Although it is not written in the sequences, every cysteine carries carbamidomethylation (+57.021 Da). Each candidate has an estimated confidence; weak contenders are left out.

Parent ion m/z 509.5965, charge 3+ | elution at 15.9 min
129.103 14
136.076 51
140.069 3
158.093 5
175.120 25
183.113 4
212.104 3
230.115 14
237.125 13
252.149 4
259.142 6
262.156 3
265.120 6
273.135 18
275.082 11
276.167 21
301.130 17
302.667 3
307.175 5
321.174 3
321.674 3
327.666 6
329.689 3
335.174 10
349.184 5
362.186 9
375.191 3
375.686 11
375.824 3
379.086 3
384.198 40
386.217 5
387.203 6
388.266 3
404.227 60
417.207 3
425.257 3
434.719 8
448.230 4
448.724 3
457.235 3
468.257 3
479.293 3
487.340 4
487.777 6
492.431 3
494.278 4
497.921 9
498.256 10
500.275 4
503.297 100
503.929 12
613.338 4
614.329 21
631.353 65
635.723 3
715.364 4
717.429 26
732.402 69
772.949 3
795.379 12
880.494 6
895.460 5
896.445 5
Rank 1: KKNCTYTQVQTR, 0.99
Matched intensity: 69%
Measured neutral mass: 1525.768 Da
Order not fixed by the main ion series: N3-T5
Fragment annotation:
- 129.10: b2++
- 136.08: imm. Y
- 158.09: y1-NH3
- 175.12: y1
- 212.10: internal TQ-H2O
- 230.12: internal TQ
- 237.13: internal TY-CO
- 252.15: y4++
- 259.14: y2-NH3
- 265.12: internal TY
- 275.08: internal NC
- 276.17: y2
- 307.18: y5-H2O++
- 386.22: y3-H2O
- 387.20: y3-NH3
- 404.23: y3
- 448.23: y7++
- 448.72: b7++
- 503.30: y4
- 503.93: p-NH3+++
- 613.34: y5-H2O
- 614.33: y5-NH3
- 631.35: y5
- 715.36: y6-NH3
- 732.40: y6
- 795.38: b6
- 895.46: y7
- 896.45: b7

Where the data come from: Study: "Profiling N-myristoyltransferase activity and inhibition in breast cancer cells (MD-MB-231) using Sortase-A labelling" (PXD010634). The sample derives from Homo sapiens. Experimental condition: strain: MDA-MB-231; material: cell lysate; treatment: IMP-1088 (NMT inhibitor); dose: 100 nM; time: 24 h; medium: low-glucose DMEM with 10% FBS; extract: no SrtA control, biotin peptide enrichment. The sample was digested using trypsin. The measurements used Q Exactive as the mass spectrometer and HCD for fragmentation.